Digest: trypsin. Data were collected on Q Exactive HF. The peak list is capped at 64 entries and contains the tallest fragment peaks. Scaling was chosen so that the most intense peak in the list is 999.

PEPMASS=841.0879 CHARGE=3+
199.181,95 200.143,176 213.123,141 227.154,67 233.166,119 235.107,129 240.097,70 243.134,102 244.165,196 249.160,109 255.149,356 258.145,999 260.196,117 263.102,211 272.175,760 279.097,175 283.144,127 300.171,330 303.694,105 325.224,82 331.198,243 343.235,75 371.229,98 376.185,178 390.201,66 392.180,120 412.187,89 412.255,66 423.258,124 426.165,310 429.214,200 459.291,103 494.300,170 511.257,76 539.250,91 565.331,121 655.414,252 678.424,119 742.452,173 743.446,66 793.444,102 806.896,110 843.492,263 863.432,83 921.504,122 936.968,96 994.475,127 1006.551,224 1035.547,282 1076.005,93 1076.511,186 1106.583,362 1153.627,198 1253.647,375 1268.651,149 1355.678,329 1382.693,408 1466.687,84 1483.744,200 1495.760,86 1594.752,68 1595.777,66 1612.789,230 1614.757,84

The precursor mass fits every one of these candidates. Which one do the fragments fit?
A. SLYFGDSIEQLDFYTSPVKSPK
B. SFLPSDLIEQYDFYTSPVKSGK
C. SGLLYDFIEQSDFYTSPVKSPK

Choice C, SGLLYDFIEQSDFYTSPVKSPK.

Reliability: very strong
Ion assignments: 244.165: y2 | 258.145: b3 | 325.224: int. PVK | 331.198: y3 | 343.235: a4 | 371.229: b4 | 376.185: int. DFI | 390.201: int. FIE | 392.180: int. LYD | 412.187: int. FYT | 412.255: int. SPVK | 426.165: int. YDF | 459.291: y4 | 539.250: int. LYDF | 655.414: y6 | 742.452: y7 | 806.896: y14(2+) | 843.492: y8 | 863.432: y15(2+) | 936.968: y16(2+) | 994.475: y17(2+) | 1006.551: y9 | 1076.005: y18(2+) | 1076.511: y18(2+)+i | 1153.627: y10 | 1268.651: y11 | 1355.678: y12 | 1466.687: y13-NH3 | 1483.744: y13 | 1594.752: y14-H2O | 1595.777: y14-NH3 | 1612.789: y14